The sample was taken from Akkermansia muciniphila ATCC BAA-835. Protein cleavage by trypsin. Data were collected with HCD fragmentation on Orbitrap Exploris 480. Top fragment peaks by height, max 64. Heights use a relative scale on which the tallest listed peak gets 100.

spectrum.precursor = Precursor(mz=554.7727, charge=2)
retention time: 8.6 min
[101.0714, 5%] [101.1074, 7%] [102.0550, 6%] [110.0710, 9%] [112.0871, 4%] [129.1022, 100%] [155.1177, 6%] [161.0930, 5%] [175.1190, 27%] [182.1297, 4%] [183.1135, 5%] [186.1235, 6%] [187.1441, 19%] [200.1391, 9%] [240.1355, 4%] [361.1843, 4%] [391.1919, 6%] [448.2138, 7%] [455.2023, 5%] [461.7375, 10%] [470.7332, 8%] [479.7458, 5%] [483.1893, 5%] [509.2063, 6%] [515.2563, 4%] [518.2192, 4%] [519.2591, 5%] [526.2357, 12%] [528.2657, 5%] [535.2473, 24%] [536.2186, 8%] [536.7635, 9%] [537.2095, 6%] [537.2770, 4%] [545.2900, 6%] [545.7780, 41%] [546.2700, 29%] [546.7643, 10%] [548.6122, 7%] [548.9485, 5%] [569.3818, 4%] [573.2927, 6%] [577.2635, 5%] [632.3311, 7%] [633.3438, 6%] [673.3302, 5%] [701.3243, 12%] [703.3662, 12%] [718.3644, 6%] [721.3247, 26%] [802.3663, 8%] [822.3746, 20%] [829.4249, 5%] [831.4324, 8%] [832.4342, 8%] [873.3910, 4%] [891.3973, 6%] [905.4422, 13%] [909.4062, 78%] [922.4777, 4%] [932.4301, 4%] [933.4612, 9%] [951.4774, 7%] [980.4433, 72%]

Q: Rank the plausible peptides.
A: KASTWSSGER [0.99]

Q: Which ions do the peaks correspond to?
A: 101.11 a1; 102.06 imm. E; 112.09 imm. R-NH3; 175.12 y1; 182.13 b2-H2O; 183.11 b2-NH3; 200.14 b2; 361.18 y3; 448.21 y4; 455.20 y8 2+; 518.22 y5-NH3; 535.25 y5; 721.32 y6; 822.37 y7; 891.40 y8-H2O; 909.41 y8; 980.44 y9

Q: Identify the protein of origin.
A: Alpha-N-acetylglucosaminidase (Amuc_1220, B2URG0), residues 507 to 516.

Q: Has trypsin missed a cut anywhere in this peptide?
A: Yes; the enzyme missed 1, after K1.